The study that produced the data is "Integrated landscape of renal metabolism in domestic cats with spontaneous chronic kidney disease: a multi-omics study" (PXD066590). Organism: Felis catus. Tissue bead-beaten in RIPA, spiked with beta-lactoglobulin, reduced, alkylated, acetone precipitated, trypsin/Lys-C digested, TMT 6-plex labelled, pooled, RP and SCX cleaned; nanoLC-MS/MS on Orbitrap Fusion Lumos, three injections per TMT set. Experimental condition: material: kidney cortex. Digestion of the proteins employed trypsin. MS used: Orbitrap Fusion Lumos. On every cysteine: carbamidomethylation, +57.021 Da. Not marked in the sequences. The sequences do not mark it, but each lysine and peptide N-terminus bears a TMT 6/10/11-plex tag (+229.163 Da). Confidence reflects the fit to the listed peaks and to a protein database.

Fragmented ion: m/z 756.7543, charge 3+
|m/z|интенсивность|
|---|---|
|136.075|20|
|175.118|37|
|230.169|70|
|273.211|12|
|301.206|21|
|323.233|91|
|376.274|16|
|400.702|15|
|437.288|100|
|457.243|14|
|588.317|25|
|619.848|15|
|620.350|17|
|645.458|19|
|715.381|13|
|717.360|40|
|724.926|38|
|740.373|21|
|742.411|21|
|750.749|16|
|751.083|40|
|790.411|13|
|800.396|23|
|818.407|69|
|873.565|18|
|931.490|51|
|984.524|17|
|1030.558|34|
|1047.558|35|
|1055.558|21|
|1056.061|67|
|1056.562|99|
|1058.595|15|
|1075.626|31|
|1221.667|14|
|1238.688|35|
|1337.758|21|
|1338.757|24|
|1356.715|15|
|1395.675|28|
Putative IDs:
* AGTEETIVYSDIDLKR (99%)
Modified residues: only the fixed ones
Calculated monoisotopic mass: 2267.2415 Da
Mass error: -0.2 ppm
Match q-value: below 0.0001
Protein match: Omega-amidase NIT2 (NIT2, A0ABI7X8I0)
Measured neutral mass: 2267.241 Da
Order not fixed by the main ion series: G2-E4, S10-D11, I12-D13, L14-K15
Annotation:
437.288	y5(2+)
323.233	y3(2+)
230.169	cleaved tag
818.407	b6
931.490	b7
717.360	b5
751.083	precursor-18(3+) isotope
175.118	y1
1047.558	b15(2+)
1238.688	y8
1030.558	b8
1075.626	y7
1395.675	b11
588.317	b4
1338.757	y9 isotope
800.396	b6-18
301.206	b1
1337.758	y9
136.075	imm Y
645.458	y3
873.565	y5
984.524	y15(2+)
620.350	y8(2+) isotope
750.749	precursor-18(3+)
1058.595	y7-17
619.848	y8(2+)
1221.667	y8-17
790.411	a6
273.211	a1